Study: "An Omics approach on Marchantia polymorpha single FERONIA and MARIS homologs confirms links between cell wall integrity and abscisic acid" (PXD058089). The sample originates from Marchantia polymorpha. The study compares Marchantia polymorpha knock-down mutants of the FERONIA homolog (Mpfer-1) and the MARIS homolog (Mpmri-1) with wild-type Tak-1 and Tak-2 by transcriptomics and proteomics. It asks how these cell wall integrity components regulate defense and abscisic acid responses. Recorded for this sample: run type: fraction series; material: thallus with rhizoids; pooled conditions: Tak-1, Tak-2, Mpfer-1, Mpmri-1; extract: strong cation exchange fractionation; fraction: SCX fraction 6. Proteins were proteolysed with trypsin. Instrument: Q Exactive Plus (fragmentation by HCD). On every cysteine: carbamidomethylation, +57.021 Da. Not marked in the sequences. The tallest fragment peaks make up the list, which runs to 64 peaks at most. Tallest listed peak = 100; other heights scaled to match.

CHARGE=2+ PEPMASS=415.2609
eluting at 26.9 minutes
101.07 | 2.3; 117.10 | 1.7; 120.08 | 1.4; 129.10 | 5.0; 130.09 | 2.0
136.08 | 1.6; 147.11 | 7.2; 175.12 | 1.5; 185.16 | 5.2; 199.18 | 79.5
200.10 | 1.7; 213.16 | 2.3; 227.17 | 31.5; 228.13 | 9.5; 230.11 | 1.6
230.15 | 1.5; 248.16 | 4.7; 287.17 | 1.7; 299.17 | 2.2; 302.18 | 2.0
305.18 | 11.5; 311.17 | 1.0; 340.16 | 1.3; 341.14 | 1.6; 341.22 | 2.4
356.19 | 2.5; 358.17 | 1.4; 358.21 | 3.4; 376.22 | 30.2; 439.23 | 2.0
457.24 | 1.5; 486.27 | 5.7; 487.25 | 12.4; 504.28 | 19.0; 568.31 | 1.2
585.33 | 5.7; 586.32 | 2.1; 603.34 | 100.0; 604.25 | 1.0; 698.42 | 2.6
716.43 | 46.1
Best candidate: ILVQAGTK
Confidence in the match: 99%
Precursor mass error: +0.4 ppm | Matched intensity: 96% | Cleavages seen: 7 of 7 | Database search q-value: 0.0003 | Neutral mass: 828.507 Da | Stretches of unproven order: none
Annotated peaks:
603.34	y_6
199.18	a_2
716.43	y_7
227.17	b_2
376.22	y_4
504.28	y_5
487.25	y_5-NH3
305.18	y_3
228.13	int. VQ
147.11	y_1
585.33	y_6-H2O
486.27	y_5-H2O
185.16	int. LV-CO
129.10	y_1-H2O
248.16	y_2
358.21	y_4-H2O
698.42	y_7-H2O
356.19	int. VQAG
341.22	int. LVQ
213.16	int. LV
101.07	imm. Q
299.17	int. VQA
586.32	y_6-NH3
130.09	y_1-NH3
302.18	y_6²⁺
287.17	y_3-H2O
200.10	int. QA
230.11	int. AGT
230.15	y_2-H2O
358.17	int. QAGT